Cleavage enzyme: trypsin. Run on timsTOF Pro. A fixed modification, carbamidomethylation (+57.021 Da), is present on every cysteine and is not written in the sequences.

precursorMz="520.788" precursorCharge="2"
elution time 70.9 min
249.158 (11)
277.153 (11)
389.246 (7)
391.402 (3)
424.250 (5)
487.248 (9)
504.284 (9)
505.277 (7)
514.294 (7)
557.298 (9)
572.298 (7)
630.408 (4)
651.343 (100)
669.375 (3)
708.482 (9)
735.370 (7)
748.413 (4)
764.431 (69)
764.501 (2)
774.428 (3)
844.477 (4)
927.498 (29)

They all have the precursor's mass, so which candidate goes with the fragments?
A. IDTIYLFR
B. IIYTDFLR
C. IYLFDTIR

The answer is C, IYLFDTIR. b and y ions with a match: 1 for A, 2 for B and 6 for C.

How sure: fairly confident
Peak identities:
mz,ion
249.16,a2
277.15,b2
389.25,y3
487.25,y4-NH3
504.28,y4
651.34,y5
735.37,b6-H2O
764.43,y6
927.50,y7